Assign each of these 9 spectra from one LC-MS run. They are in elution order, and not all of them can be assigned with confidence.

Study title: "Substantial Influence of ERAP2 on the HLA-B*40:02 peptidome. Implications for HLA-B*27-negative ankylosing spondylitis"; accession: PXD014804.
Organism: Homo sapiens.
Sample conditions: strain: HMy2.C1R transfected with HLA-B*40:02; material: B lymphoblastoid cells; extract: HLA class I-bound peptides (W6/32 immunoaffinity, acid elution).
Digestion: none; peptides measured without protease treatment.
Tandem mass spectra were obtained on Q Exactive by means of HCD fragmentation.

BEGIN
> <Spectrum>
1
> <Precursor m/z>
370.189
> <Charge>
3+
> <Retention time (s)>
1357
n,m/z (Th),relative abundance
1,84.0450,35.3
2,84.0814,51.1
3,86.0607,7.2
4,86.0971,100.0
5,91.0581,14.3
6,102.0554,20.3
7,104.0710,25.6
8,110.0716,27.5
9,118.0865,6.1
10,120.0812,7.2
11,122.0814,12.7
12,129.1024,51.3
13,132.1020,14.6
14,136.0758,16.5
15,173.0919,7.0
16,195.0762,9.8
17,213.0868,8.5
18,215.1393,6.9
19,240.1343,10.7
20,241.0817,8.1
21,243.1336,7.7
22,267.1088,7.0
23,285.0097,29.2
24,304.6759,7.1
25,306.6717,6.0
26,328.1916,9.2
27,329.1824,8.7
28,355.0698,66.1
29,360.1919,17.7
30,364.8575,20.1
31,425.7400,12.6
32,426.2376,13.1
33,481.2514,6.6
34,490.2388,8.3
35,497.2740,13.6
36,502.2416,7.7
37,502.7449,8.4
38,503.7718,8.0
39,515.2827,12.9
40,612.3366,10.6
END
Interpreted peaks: [(118.0865, "y1"), (304.6759, "y5(2+)"), (425.7400, "y7(2+)"), (360.1919, "y6-H2O(2+)"), (481.2514, "y8-H2O(2+)"), (241.0817, "b2-H2O"), (102.0554, "a1"), (84.0450, "immonium E-H2O"), (84.0814, "immonium K-NH3"), (86.0971, "immonium L/I"), (426.2376, "y7(2+) iso1")]
Peptide matches:
#1 EELEKM[+15.9949]KSV (0.90)
Monoisotopic mass: 1107.5482 Da
Matched intensity: 39%
Organism: Homo sapiens
Residues the ladder does not order: L3-E4, K5-S8

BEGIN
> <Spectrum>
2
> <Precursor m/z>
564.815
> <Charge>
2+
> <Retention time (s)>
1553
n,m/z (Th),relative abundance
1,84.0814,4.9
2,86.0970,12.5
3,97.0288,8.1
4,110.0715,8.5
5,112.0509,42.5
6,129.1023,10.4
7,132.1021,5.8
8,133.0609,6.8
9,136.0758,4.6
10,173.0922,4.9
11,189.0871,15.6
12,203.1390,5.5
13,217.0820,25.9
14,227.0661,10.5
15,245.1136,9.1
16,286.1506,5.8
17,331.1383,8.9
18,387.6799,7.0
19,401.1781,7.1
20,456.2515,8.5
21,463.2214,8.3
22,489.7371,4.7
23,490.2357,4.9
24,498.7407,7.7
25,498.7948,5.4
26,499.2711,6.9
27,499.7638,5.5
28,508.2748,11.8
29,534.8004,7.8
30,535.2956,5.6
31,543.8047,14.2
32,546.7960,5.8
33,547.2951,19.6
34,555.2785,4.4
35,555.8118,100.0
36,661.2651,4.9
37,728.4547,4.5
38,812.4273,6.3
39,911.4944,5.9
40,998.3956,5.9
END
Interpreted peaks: [(132.1021, "y1"), (203.1390, "y2"), (728.4547, "y6"), (286.1506, "b2"), (401.1781, "b3"), (499.2711, "b8(2+)"), (555.8118, "parent-H2O(2+)"), (86.0970, "immonium L/I")]
Peptide matches:
#1 REDNRRVAL (0.95)
Monoisotopic mass: 1127.6160 Da
Matched intensity: 33%
Organism: Homo sapiens
Residues the ladder does not order: R1-E2, N4-V7

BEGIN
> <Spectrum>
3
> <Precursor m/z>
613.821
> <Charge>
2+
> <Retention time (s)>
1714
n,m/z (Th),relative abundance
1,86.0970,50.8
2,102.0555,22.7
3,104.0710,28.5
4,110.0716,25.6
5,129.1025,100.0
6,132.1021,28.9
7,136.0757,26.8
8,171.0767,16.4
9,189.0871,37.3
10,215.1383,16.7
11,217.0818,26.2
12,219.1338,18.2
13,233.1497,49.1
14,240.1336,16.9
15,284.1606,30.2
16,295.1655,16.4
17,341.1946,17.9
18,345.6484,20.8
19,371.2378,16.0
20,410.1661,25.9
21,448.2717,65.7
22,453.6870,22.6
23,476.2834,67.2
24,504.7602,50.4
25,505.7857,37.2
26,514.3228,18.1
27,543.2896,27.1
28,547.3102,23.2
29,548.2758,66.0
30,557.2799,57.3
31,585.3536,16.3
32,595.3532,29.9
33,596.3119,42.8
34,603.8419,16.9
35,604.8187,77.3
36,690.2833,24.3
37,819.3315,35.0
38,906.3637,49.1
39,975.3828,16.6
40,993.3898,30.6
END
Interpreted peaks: [(132.1021, "y1"), (219.1338, "y2"), (448.2717, "y7(2+)"), (505.7857, "y8(2+)"), (217.0818, "b2"), (504.7602, "b8(2+)"), (548.2758, "b9(2+)"), (189.0871, "a2"), (604.8187, "parent-H2O(2+)"), (86.0970, "immonium L/I"), (102.0555, "immonium E"), (136.0757, "immonium Y")]
Peptide matches:
#1 SEDKRKTYSL (0.90)
Monoisotopic mass: 1225.6303 Da
Matched intensity: 37%
Organism: Homo sapiens
Residues the ladder does not order: S1-E2, K4-Y8

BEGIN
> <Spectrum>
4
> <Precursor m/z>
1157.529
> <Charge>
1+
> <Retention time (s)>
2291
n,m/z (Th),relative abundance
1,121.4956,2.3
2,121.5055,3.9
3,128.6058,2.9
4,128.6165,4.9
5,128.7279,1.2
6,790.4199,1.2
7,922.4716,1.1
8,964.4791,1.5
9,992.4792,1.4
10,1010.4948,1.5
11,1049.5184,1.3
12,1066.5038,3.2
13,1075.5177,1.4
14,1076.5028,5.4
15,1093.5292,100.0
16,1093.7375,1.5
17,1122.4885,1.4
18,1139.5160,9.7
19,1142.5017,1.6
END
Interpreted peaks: [(992.4792, "b9"), (964.4791, "a9"), (1093.5292, "parent-CH4SO"), (1139.5160, "parent-H2O")]
Peptide matches:
#1 REANFTVSSM[+15.9949] (0.60)

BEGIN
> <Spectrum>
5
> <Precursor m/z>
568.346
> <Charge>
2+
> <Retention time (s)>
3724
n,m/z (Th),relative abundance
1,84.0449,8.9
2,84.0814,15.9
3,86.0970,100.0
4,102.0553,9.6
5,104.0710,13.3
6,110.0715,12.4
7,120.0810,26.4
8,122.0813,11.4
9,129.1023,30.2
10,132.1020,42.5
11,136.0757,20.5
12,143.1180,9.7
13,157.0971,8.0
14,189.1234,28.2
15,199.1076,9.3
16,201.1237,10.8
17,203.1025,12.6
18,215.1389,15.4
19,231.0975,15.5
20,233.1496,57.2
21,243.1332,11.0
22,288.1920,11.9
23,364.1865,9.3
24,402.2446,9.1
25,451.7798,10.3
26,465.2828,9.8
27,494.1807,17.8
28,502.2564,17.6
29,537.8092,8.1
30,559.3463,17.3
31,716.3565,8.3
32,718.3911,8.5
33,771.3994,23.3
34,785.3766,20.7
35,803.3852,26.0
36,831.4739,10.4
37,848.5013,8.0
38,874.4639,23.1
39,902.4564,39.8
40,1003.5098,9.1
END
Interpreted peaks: [(132.1020, "y1"), (189.1234, "y2"), (288.1920, "y3"), (848.5013, "b7"), (718.3911, "b6-NH3"), (831.4739, "b7-NH3"), (465.2828, "b8-H2O(2+)"), (559.3463, "parent-H2O(2+)"), (84.0449, "immonium E-H2O"), (84.0814, "immonium K-NH3"), (86.0970, "immonium L/I"), (102.0553, "immonium E"), (110.0715, "immonium H")]
Peptide matches:
#1 QEHKVIIVGL (0.90)
Monoisotopic mass: 1134.6761 Da
Matched intensity: 37%
Residues the ladder does not order: Q1-I7

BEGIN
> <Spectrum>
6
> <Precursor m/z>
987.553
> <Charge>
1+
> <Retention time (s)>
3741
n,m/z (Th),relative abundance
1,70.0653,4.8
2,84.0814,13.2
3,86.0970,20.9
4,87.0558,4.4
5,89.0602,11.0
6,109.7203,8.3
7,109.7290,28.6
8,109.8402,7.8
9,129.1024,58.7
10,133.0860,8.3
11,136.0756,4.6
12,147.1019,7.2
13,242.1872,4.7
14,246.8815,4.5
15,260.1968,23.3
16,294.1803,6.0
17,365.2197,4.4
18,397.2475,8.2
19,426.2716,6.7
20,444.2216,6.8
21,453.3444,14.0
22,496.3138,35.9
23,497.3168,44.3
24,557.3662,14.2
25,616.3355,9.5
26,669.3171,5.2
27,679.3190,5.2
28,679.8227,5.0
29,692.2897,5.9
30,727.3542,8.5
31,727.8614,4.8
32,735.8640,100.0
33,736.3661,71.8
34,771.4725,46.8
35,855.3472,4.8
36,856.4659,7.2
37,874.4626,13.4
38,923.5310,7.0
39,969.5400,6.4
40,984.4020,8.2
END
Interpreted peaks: [(771.4725, "y7"), (444.2216, "b4"), (856.4659, "b8"), (669.3171, "b6-NH3"), (969.5400, "parent-H2O"), (86.0970, "immonium L/I")]
Peptide matches:
#1 SEARELVAL (0.90)
Monoisotopic mass: 986.5397 Da
Matched intensity: 14%
Organism: Homo sapiens
Residues the ladder does not order: S1-E2, A3-R4, E5-A8

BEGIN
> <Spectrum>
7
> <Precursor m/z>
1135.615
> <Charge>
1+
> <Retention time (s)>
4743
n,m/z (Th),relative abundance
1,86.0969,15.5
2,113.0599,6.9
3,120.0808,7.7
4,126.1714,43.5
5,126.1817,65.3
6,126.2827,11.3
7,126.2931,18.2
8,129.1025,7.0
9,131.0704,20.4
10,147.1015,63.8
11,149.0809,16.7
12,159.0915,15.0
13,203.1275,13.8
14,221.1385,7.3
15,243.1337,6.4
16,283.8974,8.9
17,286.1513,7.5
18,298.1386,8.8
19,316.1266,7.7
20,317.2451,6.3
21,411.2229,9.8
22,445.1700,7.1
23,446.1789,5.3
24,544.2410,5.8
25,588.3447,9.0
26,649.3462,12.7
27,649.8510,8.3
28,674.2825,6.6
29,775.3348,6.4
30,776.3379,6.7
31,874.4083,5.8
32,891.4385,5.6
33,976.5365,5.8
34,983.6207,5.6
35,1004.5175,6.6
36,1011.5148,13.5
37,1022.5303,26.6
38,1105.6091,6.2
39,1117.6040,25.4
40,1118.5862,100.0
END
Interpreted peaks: [(286.1513, "b2"), (891.4385, "b8"), (1004.5175, "b9"), (874.4083, "b8-NH3"), (1117.6040, "parent-H2O"), (1118.5862, "parent-NH3"), (86.0969, "immonium L/I"), (120.0808, "immonium F")]
Peptide matches:
#1 RELGFSSNLL (0.90)
Monoisotopic mass: 1134.6033 Da
Matched intensity: 27%
Organism: Homo sapiens
Residues the ladder does not order: R1-E2, L3-N8

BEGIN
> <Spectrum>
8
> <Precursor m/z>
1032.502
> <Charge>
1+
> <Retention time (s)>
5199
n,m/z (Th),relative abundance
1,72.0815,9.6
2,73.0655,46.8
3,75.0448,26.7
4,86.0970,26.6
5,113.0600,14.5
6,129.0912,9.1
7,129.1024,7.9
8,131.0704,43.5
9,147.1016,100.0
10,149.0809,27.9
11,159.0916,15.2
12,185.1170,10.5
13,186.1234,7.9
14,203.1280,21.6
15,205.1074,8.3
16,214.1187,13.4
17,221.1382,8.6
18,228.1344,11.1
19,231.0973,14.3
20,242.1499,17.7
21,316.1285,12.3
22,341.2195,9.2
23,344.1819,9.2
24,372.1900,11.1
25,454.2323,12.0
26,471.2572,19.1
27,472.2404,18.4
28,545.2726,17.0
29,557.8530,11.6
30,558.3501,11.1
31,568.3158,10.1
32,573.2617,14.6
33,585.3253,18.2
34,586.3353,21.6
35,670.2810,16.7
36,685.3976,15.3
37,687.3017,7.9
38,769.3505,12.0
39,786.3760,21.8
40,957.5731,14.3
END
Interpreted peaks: [(316.1285, "b2"), (573.2617, "b5"), (687.3017, "b6"), (786.3760, "b7"), (670.2810, "b6-NH3"), (769.3505, "b7-NH3"), (545.2726, "a5"), (72.0815, "immonium V"), (86.0970, "immonium L/I"), (159.0916, "immonium W")]
Peptide matches:
#1 WESGINVDL (0.99)
Monoisotopic mass: 1031.4924 Da
Matched intensity: 21%
Organism: Homo sapiens
Residues the ladder does not order: W1-E2, S3-I5, D8-L9

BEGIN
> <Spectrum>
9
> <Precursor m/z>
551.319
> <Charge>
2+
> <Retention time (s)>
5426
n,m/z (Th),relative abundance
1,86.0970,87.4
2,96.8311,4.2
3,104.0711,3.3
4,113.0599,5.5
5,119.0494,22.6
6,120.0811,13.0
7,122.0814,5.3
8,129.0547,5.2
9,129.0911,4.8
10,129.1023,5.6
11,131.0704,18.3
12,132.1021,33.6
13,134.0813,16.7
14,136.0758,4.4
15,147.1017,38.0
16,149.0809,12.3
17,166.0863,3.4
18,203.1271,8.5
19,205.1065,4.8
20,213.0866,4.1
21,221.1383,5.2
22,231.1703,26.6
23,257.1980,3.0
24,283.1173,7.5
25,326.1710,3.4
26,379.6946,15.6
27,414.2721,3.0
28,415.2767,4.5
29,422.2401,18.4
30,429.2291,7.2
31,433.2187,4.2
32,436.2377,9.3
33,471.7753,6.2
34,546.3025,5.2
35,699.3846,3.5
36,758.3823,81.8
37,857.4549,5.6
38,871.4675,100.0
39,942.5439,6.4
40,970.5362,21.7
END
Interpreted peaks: [(132.1021, "y1"), (231.1703, "y2"), (433.2187, "b3"), (546.3025, "b4"), (758.3823, "b6"), (379.6946, "b6(2+)"), (871.4675, "b7"), (436.2377, "b7(2+)"), (970.5362, "b8"), (942.5439, "a8"), (213.0866, "internal PD"), (326.1710, "internal IPD"), (86.0970, "immonium L/I"), (120.0811, "immonium F")]
Peptide matches:
#1 FERIPDIVL (0.99)
Monoisotopic mass: 1100.6230 Da
Matched intensity: 65%
Organism: Homo sapiens
Residues the ladder does not order: F1-R3, P5-D6